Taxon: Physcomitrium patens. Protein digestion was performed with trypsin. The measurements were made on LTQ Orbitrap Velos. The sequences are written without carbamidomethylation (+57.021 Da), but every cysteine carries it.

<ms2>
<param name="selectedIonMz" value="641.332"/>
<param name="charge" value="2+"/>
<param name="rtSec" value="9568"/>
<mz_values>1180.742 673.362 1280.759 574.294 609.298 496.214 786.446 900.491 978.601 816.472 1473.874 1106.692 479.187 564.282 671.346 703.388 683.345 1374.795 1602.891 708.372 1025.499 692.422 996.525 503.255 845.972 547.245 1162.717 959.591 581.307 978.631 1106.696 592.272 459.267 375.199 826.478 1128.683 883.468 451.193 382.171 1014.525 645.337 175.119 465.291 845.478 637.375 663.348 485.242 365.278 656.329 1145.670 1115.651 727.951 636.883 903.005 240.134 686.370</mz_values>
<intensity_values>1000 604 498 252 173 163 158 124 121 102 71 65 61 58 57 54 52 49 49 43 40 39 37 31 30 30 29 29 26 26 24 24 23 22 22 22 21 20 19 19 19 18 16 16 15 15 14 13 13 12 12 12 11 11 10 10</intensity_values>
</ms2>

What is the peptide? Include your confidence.
[Gln->pyro-Glu]-QGVNNIVAQAER (0.99)

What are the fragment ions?
y1 +R at 175.119, y3 +AE at 375.199, y4 +Q at 503.255, y5 +A at 574.294, y6 +V at 673.362, y7 +I at 786.446, y8 +N at 900.491, y9 +N at 1014.525, b4 at 382.171, b5 +N at 496.214, b6 +I at 609.298, b7 +V at 708.372, y4-H2O at 485.242, y6-NH3 at 656.329, y8-NH3 at 883.468, y9-H2O at 996.525, b5-NH3 at 479.187, b6-NH3 at 592.272, a3 at 240.134, a6 at 581.307

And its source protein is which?
Uncharacterized protein (LOC112295354, A9RMS1), residues 352 to 363.